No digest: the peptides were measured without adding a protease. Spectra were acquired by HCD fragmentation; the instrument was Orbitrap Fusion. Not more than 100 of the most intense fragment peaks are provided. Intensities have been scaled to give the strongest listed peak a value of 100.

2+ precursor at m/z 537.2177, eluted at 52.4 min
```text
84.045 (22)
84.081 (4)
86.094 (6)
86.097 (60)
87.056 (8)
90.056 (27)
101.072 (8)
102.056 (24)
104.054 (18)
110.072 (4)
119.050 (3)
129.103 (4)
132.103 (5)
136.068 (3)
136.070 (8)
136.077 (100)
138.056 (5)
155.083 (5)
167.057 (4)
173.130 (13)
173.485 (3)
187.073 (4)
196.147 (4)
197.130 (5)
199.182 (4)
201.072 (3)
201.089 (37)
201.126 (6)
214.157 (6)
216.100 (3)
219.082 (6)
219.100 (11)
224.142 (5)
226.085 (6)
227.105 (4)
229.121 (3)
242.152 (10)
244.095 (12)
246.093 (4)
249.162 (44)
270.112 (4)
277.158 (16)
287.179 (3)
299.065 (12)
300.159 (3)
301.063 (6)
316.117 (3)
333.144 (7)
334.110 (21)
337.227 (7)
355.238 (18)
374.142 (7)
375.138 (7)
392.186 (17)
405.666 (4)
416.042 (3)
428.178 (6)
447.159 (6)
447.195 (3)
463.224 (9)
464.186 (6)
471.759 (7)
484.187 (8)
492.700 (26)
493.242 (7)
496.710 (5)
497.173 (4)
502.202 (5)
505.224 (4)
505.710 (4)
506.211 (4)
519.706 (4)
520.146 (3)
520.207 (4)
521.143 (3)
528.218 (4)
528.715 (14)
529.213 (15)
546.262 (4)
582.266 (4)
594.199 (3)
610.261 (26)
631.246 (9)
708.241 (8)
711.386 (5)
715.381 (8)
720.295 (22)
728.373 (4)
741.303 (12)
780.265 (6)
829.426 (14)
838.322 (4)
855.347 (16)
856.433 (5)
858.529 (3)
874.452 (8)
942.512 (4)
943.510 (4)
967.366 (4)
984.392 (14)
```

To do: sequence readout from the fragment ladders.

Neutral mass 1072.421 Da (precursor m/z 537.2177, 2+).

y ions in order from the C-terminus, measured from water plus a proton (19.018):
y1 90.056: +71.038 = A
y2 219.100: +129.044 = E
y3 333.144: +114.044 = N
y4 464.186: +131.042 = M
Beyond the last y ion, up to the whole peptide (MH+): 609.24 = an unresolved gap

b series | from N-terminus | start H+ (1.007):
b2 277.158: +276.151 = a gap, perhaps L/I + Y
b3 392.186: +115.028 = D
b4 463.224: +71.038 = A
b5 610.261: +147.037 = M(+15.99)
b6 741.303: +131.042 = M
b7 855.347: +114.044 = N
b8 984.392: +129.045 = E
Last b ion to MH+ minus water: 71.03 = A

Result: <gap 276.151>DAM(+15.99)MNEA, incomplete where a mass is shown.

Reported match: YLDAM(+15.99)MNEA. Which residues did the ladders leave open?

276.151 = YL (calculated 276.147)
Its calculated mass is 1072.421 Da, and the precursor gives 1072.421.

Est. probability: 0.99
Fragment matches: 136.08 is immonium Y; 86.10 is immonium L/I; 249.16 is a2; 201.09 is y2-H2O; 90.06 is y1; 610.26 is b5; 102.06 is immonium E; 84.05 is immonium E-H2O; 334.11 is int(DAM(+15.99)); 104.05 is immonium M; 392.19 is b3; 277.16 is b2; 855.35 is b7; 529.21 is p-NH3++ iso1; 984.39 is b8; 528.72 is p-NH3++; 741.30 is b6; 244.10 is int(NE); 219.10 is y2; 463.22 is b4; 87.06 is immonium N; 375.14 is int(MNE); 333.14 is y3; 447.16 is y4-NH3; 464.19 is y4; 201.13 is int(LD-CO); 226.09 is int(NE-H2O); 219.08 is int(AM(+15.99)); 780.27 is y7-NH3; 246.09 is int(MN); 967.37 is b8-NH3; 505.22 is p-CH4SO++; 582.27 is a5; 546.26 is b5-CH4SO; 528.22 is p-H2O++; 838.32 is b7-NH3; 187.07 is int(DA); 594.20 is y5-NH3; 300.16 is int(LDA); 216.10 is int(NE-CO); 316.12 is y3-NH3; 447.20 is int(LDAM(+15.99)); 229.12 is int(LD)